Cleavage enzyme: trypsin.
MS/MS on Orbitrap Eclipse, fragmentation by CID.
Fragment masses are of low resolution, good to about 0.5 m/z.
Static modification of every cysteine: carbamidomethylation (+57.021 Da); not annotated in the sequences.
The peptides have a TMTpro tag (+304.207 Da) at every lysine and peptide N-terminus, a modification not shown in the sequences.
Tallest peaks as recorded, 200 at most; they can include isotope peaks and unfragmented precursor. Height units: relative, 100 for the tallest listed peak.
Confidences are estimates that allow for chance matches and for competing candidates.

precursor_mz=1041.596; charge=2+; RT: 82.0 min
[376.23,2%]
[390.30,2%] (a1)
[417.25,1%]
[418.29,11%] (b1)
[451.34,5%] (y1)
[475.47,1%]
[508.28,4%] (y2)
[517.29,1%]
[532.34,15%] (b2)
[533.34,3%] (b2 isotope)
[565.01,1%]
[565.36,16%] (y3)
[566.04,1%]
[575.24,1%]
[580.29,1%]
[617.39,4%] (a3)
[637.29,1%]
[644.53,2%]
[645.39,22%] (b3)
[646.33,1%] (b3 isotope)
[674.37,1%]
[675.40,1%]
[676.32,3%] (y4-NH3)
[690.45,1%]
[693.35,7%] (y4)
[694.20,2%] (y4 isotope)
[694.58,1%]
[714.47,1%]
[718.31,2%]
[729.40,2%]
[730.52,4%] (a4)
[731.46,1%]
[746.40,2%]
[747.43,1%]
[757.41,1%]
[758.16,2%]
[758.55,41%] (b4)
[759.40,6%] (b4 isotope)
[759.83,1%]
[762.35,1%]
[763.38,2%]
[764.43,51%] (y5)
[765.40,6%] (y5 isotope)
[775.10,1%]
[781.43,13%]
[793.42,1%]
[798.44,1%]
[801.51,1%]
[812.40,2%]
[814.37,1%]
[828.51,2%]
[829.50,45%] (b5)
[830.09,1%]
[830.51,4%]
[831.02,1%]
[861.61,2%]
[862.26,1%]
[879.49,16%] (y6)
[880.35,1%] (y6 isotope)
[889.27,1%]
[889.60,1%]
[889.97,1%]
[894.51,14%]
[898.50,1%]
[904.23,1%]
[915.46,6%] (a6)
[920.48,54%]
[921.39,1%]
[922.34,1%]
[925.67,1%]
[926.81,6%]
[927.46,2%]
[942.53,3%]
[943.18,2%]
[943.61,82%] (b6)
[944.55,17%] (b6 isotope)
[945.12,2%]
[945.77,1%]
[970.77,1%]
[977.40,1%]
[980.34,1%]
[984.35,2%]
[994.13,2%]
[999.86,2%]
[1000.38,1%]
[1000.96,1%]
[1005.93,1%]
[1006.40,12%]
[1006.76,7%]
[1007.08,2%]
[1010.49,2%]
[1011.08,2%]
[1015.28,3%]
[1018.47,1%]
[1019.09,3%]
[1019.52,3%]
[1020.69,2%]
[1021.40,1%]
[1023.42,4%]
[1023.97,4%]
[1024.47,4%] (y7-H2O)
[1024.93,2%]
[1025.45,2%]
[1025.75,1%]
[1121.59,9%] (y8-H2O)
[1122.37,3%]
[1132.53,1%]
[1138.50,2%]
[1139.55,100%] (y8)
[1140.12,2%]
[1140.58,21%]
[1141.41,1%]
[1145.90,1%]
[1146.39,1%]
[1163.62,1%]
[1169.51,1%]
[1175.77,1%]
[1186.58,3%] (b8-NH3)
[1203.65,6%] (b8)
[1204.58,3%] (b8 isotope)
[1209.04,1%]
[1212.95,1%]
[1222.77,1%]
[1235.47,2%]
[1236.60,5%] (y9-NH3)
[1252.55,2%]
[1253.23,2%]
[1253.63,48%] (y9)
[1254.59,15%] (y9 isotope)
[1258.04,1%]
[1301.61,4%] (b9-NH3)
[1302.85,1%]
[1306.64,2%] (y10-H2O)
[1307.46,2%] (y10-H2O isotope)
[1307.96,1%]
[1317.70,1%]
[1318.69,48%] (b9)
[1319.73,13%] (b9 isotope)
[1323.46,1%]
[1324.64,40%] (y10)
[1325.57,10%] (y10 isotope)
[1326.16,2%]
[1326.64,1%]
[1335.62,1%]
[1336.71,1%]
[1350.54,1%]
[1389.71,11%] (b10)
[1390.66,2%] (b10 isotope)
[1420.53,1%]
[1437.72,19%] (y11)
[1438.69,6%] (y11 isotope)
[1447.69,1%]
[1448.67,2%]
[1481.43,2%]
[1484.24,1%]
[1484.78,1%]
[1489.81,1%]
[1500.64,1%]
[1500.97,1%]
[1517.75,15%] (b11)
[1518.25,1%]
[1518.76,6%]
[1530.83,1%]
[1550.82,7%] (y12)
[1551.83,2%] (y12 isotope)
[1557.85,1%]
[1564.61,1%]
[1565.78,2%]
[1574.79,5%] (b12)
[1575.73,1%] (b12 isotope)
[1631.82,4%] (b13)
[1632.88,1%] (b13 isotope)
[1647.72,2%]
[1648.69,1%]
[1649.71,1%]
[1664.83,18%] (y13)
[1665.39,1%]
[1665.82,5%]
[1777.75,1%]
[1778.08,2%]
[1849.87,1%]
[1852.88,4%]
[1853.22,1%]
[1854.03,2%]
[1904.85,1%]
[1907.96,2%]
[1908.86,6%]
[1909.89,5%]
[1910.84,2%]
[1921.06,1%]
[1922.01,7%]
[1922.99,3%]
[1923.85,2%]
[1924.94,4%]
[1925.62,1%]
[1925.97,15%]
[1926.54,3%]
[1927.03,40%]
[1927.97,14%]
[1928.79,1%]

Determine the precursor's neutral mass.
2081.177 Da [(m/z − 1.00728) × 2].

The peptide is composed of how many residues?
Residue count: 14.

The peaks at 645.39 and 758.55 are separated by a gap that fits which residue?
Gap 113.16: leucine or isoleucine (L/I), residue mass 113.08.

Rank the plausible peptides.
LNLLANPYDAQGGK, 99%

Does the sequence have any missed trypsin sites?
No site was missed.

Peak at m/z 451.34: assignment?
The signal at m/z 451.34 is annotated y1: the last residue (K), charge 1+.

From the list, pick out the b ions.
b1, b2, b3, b4, b5, b6, b8, b9, b10, b11, b12 and b13.